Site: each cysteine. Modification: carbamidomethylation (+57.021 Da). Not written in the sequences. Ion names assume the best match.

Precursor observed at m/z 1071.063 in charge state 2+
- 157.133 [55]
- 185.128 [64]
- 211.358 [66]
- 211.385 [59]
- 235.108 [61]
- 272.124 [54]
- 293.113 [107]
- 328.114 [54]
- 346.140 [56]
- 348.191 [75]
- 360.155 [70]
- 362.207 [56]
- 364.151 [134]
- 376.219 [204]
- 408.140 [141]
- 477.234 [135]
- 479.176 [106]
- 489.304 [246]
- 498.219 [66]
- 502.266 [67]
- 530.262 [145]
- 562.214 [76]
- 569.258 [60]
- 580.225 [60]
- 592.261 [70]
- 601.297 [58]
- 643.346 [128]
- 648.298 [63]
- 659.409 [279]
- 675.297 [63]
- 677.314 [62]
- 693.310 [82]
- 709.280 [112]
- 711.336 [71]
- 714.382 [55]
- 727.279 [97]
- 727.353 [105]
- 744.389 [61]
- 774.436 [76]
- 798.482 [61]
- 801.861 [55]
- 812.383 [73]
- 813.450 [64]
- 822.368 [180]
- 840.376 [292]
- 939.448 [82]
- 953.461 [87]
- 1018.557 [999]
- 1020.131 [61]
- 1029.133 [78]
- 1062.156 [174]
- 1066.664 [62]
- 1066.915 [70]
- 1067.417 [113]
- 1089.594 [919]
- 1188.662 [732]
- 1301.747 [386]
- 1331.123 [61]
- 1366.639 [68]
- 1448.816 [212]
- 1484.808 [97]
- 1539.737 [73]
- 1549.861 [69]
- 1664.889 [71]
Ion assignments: 157.133 = a2, 185.128 = b2, 235.108 = internal-AY, 293.113 = internal-YE, 346.140 = internal-AYE-18, 348.191 = b3, 360.155 = internal-PFD, 362.207 = internal-TFI, 364.151 = internal-AYE, 376.219 = y3, 408.140 = internal-YED, 477.234 = b4, 479.176 = internal-AYED, 489.304 = y4, 530.262 = internal-PFDGI, 592.261 = b5, 643.346 = internal-PFDGII, 659.409 = y6, 675.297 = b6-18, 693.310 = b6, 774.436 = y7, 812.383 = a7, 822.368 = b7-18, 840.376 = b7, 953.461 = b8, 1018.557 = y9, 1089.594 = y10, 1188.662 = y11, 1301.747 = y12, 1448.816 = y13, 1539.737 = b14, 1549.861 = y14, 1664.889 = y15
Suggested sequence: IAYEDTFIVAPFDGIITQK (firm)
Monoisotopic mass: 2140.1092 Da
Bonds covered: 14 of 18
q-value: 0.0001
Organism: Synechocystis sp.
Stretches of unproven order: I1-A2, P11-F12, T17-K19

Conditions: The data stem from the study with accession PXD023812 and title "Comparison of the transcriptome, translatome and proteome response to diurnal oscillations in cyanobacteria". Sample organism: Synechocystis sp. PCC 6803 substr. GT-I. The study asks why oscillating transcription under day-night cycles does not translate into oscillating protein levels in cyanobacteria. Synechocystis sp. PCC 6803 was grown in a turbidostat photobioreactor under an artificial sinusoidal day-night light regime and sampled at five diurnal time points in duplicate. The runs are the shotgun proteomics layer of a transcriptome, translatome and proteome comparison. Sample details: strain: PCC 6803 substrain GT-I; material: cells; medium: BG-11; setting: turbidostat photobioreactor, artificial day-night light regime, 7% CO2. The proteins underwent trypsin digestion. Mass spectrometer: Q Exactive HF. Fragmentation method: HCD.